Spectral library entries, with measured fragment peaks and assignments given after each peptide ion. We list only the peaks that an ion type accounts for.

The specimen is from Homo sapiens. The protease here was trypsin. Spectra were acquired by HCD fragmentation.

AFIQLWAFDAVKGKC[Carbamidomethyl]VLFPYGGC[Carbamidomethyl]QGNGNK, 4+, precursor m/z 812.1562
<peaks>
230.128   4 = internal WA-CO;
242.149   38 = internal IQ;
258.123   8 = internal WA;
261.158   4 = y2;
272.175   6 = internal LW-CO;
300.171   10 = internal LW;
332.196   12 = b3;
334.138   8 = internal AFD;
355.233   9 = internal IQL;
371.208   6 = internal LWA;
389.216   5 = internal FIQ;
405.176   5 = internal AFDA;
428.228   4 = internal QLW;
460.254   9 = b4;
489.239   11 = y5;
499.264   5 = internal QLWA;
573.329   8 = b5;
576.247   32 = y11^2;
600.270   6 = y6-NH3;
617.305   6 = y6;
649.782   10 = y12^2;
759.411   4 = b6;
777.329   6 = y7;
834.342   12 = y8;
891.370   51 = y9;
1037.410   4 = y10-NH3;
1054.433   27 = y10;
1077.540   4 = y20^2;
1134.460   15 = y11-NH3;
1151.486   100 = y11;
1208.562   4 = y22^2;
1244.104   7 = y23^2;
1281.533   4 = y12-NH3;
1298.555   19 = y12;
1337.143   4 = y24^2;
1411.642   8 = y13
</peaks>
Match confidence: confident

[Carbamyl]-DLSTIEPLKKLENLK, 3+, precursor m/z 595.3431
<peaks>
129.103   100 = y1-H2O;
130.086   33 = y1-NH3;
131.045   21 = a1;
147.113   56 = y1;
159.040   18 = b1;
272.124   35 = b2;
339.240   9 = internal PLK;
541.852   56 = y9^2;
597.365   27 = y10-H2O^2;
616.369   8 = y5;
713.439   18 = y12^2;
713.943   20 = y12^2 M+1;
744.463   31 = y6;
756.951   36 = y13^2;
757.457   50 = y13^2 M+1;
872.559   15 = y7;
1082.700   48 = y9
</peaks>
Match confidence: confident